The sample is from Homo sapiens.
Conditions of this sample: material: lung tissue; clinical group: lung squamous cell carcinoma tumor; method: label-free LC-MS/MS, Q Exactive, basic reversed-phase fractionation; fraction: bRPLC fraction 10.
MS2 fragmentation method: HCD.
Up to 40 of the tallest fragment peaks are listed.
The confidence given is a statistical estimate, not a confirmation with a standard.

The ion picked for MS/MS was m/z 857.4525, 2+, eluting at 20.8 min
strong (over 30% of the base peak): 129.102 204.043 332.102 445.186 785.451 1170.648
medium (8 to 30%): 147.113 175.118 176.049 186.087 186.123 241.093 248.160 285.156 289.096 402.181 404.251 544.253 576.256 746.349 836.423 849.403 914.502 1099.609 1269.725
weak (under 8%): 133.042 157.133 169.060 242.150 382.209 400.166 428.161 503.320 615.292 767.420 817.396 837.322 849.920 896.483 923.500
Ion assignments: y1 +K at 147.113 | y2 +T at 248.160 | y4 +GV at 404.251 | y5 +V at 503.320 | y8 +PAN at 785.451 | y9 +E at 914.502 | y11 +GK at 1099.609 | y12 +A at 1170.648 | y13 +V at 1269.725 | b1 +[Carbamyl]-C[Carbamidomethyl] at 204.043 | b2 +Q at 332.102 | b3 +L at 445.186 | b4 +V at 544.253 | b5 +A at 615.292 | y1-18 at 129.102 | y9-18 at 896.483 | b3-17 at 428.161 | a1 at 176.049 | internal-AN at 186.087 | internal-GK at 186.123 | internal-QL at 242.150 | internal-ANV at 285.156 | internal-PANV at 382.209 | immonium C(cam) at 133.042
Candidate: [Carbamyl]-C[Carbamidomethyl]QLVAGKEPANVGVTK
How sure: confident
Elemental formula: C72H124N22O24S; Bonds covered: 11 of 15; Protein: Tubulin polymerization-promoting protein family member 3 (TPPP3, Q9BW30); Neutral mass: 1712.890 Da; Order taken from the database: G6-K7, P9-N11, G13-V14